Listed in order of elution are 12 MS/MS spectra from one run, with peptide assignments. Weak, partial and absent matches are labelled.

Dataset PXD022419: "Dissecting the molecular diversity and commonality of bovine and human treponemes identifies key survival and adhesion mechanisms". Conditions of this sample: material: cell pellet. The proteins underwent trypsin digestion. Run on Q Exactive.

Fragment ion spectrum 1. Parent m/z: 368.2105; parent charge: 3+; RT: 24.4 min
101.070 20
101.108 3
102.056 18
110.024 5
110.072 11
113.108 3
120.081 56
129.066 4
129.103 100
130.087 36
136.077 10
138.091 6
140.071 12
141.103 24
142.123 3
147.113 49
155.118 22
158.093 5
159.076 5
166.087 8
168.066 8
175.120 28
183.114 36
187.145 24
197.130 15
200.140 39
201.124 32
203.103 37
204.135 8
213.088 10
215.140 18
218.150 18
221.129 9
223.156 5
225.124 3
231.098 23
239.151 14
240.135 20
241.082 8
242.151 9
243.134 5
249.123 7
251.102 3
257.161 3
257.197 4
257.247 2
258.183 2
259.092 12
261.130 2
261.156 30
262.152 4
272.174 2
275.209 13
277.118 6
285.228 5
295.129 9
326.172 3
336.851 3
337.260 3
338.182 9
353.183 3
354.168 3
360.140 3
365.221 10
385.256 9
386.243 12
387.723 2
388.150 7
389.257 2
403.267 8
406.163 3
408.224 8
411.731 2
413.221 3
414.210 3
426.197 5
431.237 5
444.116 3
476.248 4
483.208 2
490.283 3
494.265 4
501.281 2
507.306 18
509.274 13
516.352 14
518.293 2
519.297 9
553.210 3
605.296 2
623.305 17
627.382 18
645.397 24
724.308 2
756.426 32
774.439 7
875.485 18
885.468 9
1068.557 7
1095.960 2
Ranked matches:
1) NITEELQKK | 0.99
Measured neutral mass: 1101.610 Da
Interpreted peaks: 101.070 = immonium Q; 101.108 = immonium K; 102.056 = immonium E; 129.103 = y1-H2O; 130.087 = y1-NH3; 147.113 = y1; 200.140 = a2; 257.197 = y2-H2O; 258.183 = y2-NH3; 275.209 = y2; 360.140 = TEE internal; 385.256 = y3-H2O; 386.243 = y3-NH3; 387.723 = y6++; 403.267 = y3; 516.352 = y4; 627.382 = y5-H2O; 645.397 = y5; 756.426 = y6-H2O; 774.439 = y6; 875.485 = y7

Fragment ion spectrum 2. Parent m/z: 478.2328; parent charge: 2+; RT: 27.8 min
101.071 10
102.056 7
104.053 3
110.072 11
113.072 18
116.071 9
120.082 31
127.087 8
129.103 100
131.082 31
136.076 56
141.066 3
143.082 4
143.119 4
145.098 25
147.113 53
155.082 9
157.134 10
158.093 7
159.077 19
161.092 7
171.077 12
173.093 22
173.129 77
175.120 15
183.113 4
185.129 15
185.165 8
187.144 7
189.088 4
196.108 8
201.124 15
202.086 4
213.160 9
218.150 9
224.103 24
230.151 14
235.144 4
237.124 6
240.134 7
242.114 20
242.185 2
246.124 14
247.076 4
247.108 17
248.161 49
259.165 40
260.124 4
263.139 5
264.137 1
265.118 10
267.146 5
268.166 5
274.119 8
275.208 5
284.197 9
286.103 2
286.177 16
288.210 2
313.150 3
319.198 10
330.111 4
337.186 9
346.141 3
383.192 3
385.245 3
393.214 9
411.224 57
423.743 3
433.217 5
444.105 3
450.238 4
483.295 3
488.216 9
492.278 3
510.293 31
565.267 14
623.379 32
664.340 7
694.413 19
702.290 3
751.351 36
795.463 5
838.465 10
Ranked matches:
1) QYVDMTAK | 0.95
Measured neutral mass: 954.451 Da
Interpreted peaks: 101.071 = a1; 104.053 = immonium M; 129.103 = y1-H2O; 136.076 = immonium Y; 147.113 = y1; 201.124 = y2-NH3; 218.150 = y2; 264.137 = a2; 274.119 = b2-H2O; 319.198 = y3; 433.217 = y4-NH3; 450.238 = y4; 488.216 = b4-H2O; 565.267 = y5; 664.340 = y6

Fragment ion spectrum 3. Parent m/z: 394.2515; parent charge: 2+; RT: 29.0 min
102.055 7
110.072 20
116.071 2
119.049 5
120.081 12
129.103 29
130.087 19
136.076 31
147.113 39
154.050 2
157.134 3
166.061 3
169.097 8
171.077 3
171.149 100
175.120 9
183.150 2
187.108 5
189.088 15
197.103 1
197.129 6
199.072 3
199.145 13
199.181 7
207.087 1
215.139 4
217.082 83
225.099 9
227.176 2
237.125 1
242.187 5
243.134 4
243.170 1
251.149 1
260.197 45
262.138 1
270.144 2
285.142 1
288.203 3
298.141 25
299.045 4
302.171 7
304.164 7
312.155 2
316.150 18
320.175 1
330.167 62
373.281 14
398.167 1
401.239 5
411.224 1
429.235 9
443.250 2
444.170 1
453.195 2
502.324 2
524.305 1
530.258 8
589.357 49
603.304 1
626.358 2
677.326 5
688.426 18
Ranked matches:
1) VVSEIIK | 0.98
Measured neutral mass: 786.488 Da
Interpreted peaks: 102.055 = immonium E; 129.103 = y1-H2O; 130.087 = y1-NH3; 147.113 = y1; 171.149 = a2; 199.145 = b2; 242.187 = y2-H2O; 243.170 = y2-NH3; 260.197 = y2; 298.141 = VSE-H2O internal; 312.155 = SEI-H2O internal; 316.150 = VSE internal; 330.167 = SEI internal; 373.281 = y3; 429.235 = VSEI internal; 443.250 = SEII internal; 502.324 = y4; 589.357 = y5; 688.426 = y6

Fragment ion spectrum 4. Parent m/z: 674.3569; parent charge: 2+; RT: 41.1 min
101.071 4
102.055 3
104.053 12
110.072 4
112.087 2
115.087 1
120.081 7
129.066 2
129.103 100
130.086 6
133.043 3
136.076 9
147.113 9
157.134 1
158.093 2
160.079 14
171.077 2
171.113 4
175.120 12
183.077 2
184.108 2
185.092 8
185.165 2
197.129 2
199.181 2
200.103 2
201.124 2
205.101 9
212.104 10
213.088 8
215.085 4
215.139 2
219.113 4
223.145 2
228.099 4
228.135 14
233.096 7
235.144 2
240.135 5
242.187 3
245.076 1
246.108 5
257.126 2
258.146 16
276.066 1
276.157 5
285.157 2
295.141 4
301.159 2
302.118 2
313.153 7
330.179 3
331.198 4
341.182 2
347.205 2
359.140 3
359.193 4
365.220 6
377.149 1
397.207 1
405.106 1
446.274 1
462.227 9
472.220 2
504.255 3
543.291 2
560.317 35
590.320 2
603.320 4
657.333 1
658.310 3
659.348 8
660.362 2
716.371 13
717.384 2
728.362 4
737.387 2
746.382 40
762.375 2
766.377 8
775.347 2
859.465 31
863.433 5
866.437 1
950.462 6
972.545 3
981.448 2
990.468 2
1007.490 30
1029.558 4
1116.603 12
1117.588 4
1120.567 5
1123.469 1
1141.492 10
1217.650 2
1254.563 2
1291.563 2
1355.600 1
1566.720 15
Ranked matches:
1) GAVIGSFGPTTANR | 0.98
Measured neutral mass: 1346.699 Da
Interpreted peaks: 101.071 = a2; 112.087 = immonium R-NH3; 120.081 = immonium F; 129.066 = b2; 158.093 = y1-NH3; 175.120 = y1; 228.135 = b3; 504.255 = y10++; 659.348 = y6; 716.371 = y7; 863.433 = y8; 950.462 = y9; 990.468 = y10-NH3; 1007.490 = y10; 1120.567 = y11

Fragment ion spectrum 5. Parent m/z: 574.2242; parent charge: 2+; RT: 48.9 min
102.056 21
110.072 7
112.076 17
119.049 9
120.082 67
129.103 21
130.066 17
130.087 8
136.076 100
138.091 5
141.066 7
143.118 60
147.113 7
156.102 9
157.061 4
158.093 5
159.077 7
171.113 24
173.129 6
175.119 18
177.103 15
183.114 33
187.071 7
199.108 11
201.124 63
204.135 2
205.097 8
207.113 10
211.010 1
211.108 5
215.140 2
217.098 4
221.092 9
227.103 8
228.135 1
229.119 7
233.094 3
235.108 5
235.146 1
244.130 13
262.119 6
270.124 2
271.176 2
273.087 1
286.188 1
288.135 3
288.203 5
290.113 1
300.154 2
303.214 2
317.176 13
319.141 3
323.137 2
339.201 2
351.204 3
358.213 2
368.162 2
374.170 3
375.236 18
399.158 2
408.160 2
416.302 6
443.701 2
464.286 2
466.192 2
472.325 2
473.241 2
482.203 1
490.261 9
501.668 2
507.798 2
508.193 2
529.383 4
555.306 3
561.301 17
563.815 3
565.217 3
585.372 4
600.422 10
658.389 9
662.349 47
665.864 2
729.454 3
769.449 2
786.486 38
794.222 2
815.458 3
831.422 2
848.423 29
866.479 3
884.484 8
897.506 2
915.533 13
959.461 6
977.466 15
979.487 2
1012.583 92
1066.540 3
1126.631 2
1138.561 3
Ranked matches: unknown
Measured neutral mass: 1146.434 Da
A peptide near this m/z would explain some peaks: GIEWTADSLR (2+, m/z 574.29): 171.113 = b2; 175.119 = y1; 288.203 = y2; 300.154 = b3; 375.236 = y3; 490.261 = y4; 561.301 = y5; 662.349 = y6; 848.423 = y7; 977.466 = y8

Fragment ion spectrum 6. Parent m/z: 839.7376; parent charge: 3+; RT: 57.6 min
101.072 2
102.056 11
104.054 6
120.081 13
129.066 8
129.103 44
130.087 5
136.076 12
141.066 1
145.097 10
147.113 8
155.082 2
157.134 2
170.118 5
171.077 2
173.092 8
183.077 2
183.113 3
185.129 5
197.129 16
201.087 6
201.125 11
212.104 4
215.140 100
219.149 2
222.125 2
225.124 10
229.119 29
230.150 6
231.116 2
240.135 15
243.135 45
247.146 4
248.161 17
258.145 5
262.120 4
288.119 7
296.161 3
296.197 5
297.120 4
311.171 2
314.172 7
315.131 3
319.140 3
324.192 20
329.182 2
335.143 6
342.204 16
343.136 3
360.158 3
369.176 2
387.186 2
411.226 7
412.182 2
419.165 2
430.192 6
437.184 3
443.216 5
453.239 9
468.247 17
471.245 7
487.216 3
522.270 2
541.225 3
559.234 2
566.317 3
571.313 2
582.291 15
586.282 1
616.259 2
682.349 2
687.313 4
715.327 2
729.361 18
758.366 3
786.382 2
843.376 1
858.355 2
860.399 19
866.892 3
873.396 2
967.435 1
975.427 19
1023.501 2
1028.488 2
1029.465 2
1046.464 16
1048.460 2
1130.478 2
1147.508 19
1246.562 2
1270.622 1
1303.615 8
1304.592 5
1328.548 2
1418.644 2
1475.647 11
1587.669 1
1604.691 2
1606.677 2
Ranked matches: no reliable match
Measured neutral mass: 2516.191 Da
A peptide near this m/z would explain some peaks: EIVELAEKEGDGVTADMFNGYTK (3+, m/z 839.40): 147.113 = y1; 243.135 = b2; 248.161 = y2; 342.204 = b3; 411.226 = y3; 468.247 = y4; 471.245 = b4; 582.291 = y5; 729.361 = y6; 860.399 = y7; 975.427 = y8; 1046.464 = y9; 1147.508 = y10; 1270.622 = b12; 1475.647 = y14; 1604.691 = y15

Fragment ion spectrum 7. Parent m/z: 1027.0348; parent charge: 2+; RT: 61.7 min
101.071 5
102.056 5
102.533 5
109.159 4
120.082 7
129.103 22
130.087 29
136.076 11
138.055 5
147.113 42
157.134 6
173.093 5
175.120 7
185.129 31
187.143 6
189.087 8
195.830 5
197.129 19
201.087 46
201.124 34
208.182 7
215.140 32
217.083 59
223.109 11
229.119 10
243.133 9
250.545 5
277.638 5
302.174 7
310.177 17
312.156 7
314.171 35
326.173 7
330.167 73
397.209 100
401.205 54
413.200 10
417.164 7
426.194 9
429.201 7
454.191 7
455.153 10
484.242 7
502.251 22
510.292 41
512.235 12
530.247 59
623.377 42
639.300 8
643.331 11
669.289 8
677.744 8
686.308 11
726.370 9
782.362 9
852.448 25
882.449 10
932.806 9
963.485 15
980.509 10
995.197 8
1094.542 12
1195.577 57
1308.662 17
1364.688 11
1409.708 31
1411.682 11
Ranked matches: no confident match
Measured neutral mass: 2052.055 Da
A peptide near this m/z would explain some peaks: TDIAEITLTNQGGDIISYK (2+, m/z 1026.53): 147.113 = y1; 217.083 = b2; 310.177 = y2; 330.167 = b3; 397.209 = y3; 401.205 = b4; 510.292 = y4; 530.247 = b5; 623.377 = y5; 643.331 = b6; 852.448 = y8; 980.509 = y9; 1094.542 = y10

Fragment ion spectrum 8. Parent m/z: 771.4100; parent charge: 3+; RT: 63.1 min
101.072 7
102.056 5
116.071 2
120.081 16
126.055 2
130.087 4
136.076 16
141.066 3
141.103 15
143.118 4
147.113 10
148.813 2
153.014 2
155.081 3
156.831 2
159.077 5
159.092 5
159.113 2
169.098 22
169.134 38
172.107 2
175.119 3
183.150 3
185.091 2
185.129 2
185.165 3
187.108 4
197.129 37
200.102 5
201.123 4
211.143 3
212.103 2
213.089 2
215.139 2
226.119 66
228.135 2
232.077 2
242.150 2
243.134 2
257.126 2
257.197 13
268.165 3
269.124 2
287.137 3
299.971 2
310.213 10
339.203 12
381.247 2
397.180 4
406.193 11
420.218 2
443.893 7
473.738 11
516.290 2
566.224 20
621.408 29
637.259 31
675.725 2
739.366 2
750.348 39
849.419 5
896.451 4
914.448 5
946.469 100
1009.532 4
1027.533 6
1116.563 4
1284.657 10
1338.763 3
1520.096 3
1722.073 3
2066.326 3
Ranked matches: not identified
Measured neutral mass: 2311.208 Da
A peptide near this m/z would explain some peaks: VSAQGALETGLPAGIPVIAC(+57.02)GSDK (3+, m/z 771.07): 147.113 = y1; 187.108 = b2; 406.193 = y4; 566.224 = y5; 637.259 = y6; 750.348 = y7; 849.419 = y8; 946.469 = y9; 1284.657 = y13

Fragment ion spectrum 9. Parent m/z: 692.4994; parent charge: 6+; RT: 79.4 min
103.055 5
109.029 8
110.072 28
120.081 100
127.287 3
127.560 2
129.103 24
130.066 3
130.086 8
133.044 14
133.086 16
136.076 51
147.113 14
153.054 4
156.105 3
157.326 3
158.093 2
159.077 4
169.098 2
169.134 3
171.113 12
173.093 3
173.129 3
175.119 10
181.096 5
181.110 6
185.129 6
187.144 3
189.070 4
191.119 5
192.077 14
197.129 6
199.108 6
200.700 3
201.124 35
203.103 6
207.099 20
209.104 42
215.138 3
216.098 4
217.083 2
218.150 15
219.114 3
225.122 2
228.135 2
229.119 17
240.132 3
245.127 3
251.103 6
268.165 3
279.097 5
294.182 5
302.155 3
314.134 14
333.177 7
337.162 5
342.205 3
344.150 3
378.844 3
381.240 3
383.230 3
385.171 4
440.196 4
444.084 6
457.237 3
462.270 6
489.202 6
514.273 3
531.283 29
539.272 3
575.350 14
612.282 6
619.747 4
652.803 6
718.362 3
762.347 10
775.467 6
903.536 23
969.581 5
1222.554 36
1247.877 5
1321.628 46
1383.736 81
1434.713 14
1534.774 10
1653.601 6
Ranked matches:
1) AHQTGFINSHEVIVMPTIAMGEDDKDYAVAFAC(+57.02)PTDAK | 0.90
Measured neutral mass: 4148.953 Da
Interpreted peaks: 110.072 = immonium H; 120.081 = immonium F; 129.103 = y1-H2O; 130.086 = y1-NH3; 133.044 = immonium C(cam); 136.076 = immonium Y; 147.113 = y1; 159.077 = TG internal; 171.113 = AV internal; 181.096 = PT-H2O internal; 181.110 = a2; 185.129 = IA internal; 187.144 = TI-CO internal; 189.070 = MG internal; 191.119 = AF-CO internal; 197.129 = TI-H2O internal; 199.108 = PT internal; 201.124 = y2-NH3; 209.104 = b2; 215.138 = TI internal; 217.083 = TD internal; 218.150 = y2; 219.114 = AF internal; 228.135 = IN internal; 229.119 = EV internal; 251.103 = DY-CO internal; 279.097 = DY internal; 314.134 = PTD internal; 333.177 = y3; 337.162 = b3; 342.205 = EVI internal; 383.230 = PTIA internal; 385.171 = PTDA internal; 514.273 = PTIAM internal; 531.283 = y5; 652.803 = b12-NH3++; 762.347 = y7; 1222.554 = b11; 1321.628 = b12; 1434.713 = b13

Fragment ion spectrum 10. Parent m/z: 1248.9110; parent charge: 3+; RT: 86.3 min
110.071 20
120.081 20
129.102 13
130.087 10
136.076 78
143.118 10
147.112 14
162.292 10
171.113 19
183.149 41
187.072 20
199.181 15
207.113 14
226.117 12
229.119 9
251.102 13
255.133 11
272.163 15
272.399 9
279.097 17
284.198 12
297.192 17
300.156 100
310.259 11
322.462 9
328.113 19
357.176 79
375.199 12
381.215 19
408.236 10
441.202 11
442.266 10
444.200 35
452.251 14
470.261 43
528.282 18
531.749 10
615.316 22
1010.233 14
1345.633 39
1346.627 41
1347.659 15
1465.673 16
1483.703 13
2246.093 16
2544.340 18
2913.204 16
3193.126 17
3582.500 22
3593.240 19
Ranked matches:
1) ADIIGLYDETLDAEAMNTYYHPLNDYQSFSFK | 0.90
Measured neutral mass: 3743.711 Da
Interpreted peaks: 110.071 = immonium H; 120.081 = immonium F; 129.102 = y1-H2O; 130.087 = y1-NH3; 136.076 = immonium Y; 143.118 = IG-CO internal; 147.112 = y1; 171.113 = IG internal; 187.072 = b2; 229.119 = DI internal; 251.102 = YD-CO internal; 272.163 = a3; 279.097 = YD internal; 284.198 = IIG internal; 300.156 = b3; 381.215 = y3; 442.266 = a5; 452.251 = b5-H2O; 470.261 = b5; 528.282 = y4; 615.316 = y5; 1345.633 = y11; 1346.627 = y11 isotope; 1465.673 = y12-NH3

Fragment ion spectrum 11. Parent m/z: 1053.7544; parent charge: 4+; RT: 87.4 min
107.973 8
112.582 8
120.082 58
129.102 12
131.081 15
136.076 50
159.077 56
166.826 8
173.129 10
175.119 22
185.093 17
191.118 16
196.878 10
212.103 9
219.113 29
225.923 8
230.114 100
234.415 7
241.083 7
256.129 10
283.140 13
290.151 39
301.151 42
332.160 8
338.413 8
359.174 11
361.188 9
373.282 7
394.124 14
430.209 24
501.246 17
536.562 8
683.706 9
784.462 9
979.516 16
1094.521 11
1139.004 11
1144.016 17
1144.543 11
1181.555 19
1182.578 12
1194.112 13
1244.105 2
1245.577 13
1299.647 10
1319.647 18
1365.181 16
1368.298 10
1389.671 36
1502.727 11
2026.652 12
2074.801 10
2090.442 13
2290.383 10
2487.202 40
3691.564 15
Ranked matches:
1) SAAAFAVYDDSQEELQTVTDYYNKLAHSDYTAENILR | 0.60
Measured neutral mass: 4210.988 Da
Interpreted peaks: 120.082 = immonium F; 131.081 = a2; 136.076 = immonium Y; 159.077 = b2; 175.119 = y1; 191.118 = AF-CO internal; 212.103 = b3-H2O; 219.113 = AF internal; 230.114 = b3; 283.140 = b4-H2O; 290.151 = AAF internal; 301.151 = b4; 361.188 = AAAF internal; 394.124 = YDD internal; 430.209 = b5-H2O; 501.246 = b6-H2O; 979.516 = y8; 1144.543 = y29+++; 1244.105 = y21++; 1299.647 = y22-NH3++; 1389.671 = y12; 2487.202 = y21

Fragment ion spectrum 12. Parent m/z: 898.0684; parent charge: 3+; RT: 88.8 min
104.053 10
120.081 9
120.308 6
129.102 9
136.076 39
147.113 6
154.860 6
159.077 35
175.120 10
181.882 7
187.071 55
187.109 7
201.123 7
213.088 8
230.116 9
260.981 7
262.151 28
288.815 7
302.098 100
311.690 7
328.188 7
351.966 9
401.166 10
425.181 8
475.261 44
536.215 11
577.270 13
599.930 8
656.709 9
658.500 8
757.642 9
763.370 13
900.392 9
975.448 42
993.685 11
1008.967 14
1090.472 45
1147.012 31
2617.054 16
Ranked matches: not identified
Measured neutral mass: 2691.183 Da